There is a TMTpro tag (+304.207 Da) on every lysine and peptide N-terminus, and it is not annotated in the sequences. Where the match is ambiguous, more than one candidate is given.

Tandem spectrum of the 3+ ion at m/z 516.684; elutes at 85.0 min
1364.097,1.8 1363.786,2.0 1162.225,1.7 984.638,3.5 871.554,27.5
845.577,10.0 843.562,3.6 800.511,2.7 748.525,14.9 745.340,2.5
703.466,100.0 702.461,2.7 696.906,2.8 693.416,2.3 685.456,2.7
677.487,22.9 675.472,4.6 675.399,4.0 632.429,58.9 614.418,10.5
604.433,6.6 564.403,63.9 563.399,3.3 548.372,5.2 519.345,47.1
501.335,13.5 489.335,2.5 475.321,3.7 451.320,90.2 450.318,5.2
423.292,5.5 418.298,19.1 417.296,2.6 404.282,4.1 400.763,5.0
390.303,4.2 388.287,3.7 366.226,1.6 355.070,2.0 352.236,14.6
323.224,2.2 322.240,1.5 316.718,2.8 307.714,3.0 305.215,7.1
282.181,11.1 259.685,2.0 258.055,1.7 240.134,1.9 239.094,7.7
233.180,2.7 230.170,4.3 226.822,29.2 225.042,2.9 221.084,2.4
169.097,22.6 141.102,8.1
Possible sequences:
1. LTIAPALLK (99%)
Share of listed intensity explained: 81%
Measured neutral mass: 1547.030 Da
Ion assignments: 451.320 -> y_1; 564.403 -> y_2; 677.487 -> y_3; 748.525 -> y_4; 845.577 -> y_5; 423.292 -> y_5²⁺; 418.298 -> b_1; 519.345 -> b_2; 632.429 -> b_3; 703.466 -> b_4; 800.511 -> b_5; 871.554 -> b_6; 984.638 -> b_7; 501.335 -> b_2-H2O; 614.418 -> b_3-H2O; 685.456 -> b_4-H2O; 390.303 -> a_1; 604.433 -> a_3; 675.472 -> a_4; 843.562 -> a_6; 141.102 -> internal AP-CO; 169.097 -> internal AP; 240.134 -> internal APA; 282.181 -> internal IAP; 305.215 -> cleaved tag

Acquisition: The protein sample was treated with trypsin for digestion. Data were collected on Orbitrap Fusion Lumos.